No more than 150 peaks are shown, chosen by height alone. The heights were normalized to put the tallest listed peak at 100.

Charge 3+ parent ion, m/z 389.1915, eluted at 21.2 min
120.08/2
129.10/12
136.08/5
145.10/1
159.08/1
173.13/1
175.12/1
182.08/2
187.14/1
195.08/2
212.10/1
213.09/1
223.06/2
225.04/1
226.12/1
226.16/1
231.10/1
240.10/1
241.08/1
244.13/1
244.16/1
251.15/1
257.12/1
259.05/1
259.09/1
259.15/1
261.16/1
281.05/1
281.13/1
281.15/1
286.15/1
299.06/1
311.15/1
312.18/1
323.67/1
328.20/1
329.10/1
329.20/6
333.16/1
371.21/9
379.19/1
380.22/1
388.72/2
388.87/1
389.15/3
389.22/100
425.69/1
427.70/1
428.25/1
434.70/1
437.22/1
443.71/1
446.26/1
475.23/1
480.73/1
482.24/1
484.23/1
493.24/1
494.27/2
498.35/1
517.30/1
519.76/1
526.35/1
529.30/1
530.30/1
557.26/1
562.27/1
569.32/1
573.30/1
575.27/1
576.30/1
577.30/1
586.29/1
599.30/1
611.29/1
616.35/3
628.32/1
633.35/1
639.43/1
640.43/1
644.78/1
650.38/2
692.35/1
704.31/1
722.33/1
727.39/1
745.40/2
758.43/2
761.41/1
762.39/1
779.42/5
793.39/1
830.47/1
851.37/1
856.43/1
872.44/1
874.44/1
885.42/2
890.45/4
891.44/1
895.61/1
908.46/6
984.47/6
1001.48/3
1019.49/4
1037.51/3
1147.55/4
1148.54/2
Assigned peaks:
* 908.46 = y7+
* 136.08 = immonium Y
* 779.42 = y6+
* 890.45 = y7-H2O+
* 1019.49 = y8-H2O+
* 1037.51 = y8+
* 650.38 = y5+
* 494.27 = y4+
* 885.42 = b7+
* 182.08 = y1+
* 761.41 = y6-H2O+
* 241.08 = b2-NH3+
* 281.15 = y2+
* 434.70 = b7-NH3++
* 633.35 = y5-NH3+
* 240.10 = b2-H2O+
* 762.39 = y6-NH3+
* 891.44 = y7-NH3+
* 484.23 = b8-NH3++
Proposed peptides:
1. QEEERGRVY - firm, 99%
Molecular formula: C48H76N16O18
Monoisotopic mass: 1164.5523 Da
Mass error: +0.3 ppm
Cleavages seen: 7 of 8
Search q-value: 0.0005
Organism: Homo sapiens
Residues whose order the peaks leave open: G6-R7

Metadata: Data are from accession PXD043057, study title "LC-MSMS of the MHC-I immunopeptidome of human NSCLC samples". The sample was prepared from Homo sapiens. The peptides were not produced by a protease digestion step. Measured on orbitrap.